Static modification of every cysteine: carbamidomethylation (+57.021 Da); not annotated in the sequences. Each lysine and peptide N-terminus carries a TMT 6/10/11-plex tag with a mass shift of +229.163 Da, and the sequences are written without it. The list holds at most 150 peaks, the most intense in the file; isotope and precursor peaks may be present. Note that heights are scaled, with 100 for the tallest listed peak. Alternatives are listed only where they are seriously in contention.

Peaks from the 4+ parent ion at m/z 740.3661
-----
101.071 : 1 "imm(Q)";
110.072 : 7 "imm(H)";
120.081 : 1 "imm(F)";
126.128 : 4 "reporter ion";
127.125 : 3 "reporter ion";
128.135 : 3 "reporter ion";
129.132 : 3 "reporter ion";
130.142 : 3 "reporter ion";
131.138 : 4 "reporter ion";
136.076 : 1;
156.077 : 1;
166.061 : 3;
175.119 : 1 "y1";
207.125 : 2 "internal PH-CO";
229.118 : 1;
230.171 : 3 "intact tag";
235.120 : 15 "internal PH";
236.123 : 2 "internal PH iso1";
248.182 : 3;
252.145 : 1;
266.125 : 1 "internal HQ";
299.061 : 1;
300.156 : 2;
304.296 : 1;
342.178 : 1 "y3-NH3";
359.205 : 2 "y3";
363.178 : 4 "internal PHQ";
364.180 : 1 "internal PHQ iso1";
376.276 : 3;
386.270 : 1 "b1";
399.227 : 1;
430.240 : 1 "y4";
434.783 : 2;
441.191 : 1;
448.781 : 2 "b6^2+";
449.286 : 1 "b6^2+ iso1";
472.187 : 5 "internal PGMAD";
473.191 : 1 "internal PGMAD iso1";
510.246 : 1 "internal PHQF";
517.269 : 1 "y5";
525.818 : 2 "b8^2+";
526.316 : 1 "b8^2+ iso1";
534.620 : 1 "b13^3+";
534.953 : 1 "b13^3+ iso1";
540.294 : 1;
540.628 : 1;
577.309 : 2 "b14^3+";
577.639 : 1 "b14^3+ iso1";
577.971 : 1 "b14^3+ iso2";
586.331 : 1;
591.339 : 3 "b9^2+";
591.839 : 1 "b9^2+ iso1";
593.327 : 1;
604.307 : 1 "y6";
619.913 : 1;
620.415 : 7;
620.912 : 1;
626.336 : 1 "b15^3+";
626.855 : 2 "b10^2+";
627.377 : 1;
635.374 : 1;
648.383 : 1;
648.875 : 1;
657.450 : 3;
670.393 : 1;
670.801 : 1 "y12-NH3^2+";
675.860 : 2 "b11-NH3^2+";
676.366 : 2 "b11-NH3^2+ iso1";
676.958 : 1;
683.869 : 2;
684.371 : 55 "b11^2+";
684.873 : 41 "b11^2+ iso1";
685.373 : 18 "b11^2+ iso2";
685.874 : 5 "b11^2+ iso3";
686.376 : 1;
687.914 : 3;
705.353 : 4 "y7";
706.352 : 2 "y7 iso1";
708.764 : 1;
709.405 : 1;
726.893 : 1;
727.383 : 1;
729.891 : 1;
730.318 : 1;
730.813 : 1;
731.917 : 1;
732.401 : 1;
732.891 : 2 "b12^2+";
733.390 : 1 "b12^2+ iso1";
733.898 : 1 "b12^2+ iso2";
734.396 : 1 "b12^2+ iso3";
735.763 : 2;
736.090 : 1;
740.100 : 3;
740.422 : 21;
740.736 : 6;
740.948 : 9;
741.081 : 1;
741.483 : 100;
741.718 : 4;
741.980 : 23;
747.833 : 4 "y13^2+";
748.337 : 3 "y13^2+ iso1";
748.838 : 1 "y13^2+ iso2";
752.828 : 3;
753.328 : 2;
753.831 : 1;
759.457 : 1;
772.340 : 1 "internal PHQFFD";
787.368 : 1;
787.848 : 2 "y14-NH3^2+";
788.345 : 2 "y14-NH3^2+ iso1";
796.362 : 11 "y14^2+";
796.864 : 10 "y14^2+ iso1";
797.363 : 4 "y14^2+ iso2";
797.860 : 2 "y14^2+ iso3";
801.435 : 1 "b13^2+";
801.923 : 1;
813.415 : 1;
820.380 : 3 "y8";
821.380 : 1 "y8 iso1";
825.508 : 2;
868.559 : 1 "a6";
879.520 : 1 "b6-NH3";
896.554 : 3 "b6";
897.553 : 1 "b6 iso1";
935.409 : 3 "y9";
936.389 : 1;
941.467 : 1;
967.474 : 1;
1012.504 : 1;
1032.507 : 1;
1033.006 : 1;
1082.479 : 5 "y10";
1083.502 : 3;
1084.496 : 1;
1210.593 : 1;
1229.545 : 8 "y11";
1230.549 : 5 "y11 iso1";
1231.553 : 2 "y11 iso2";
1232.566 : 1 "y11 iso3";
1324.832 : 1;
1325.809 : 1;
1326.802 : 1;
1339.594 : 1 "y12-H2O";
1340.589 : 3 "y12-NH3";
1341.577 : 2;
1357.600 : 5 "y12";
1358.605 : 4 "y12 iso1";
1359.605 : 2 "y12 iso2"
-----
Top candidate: RVPVSQPGMADPHQFFDDTSSAPSR (confidence 0.99)
Modified residues: only the fixed ones
Theoretical neutral mass: 2957.4293 Da
Error: +2.0 ppm
Share of listed intensity explained: 56%
Bonds covered: 18 of 24

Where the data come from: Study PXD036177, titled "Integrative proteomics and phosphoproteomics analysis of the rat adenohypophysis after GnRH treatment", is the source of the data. Species sampled: Rattus norvegicus. The digestion used trypsin. Instrument = Q Exactive HF; fragmentation = HCD.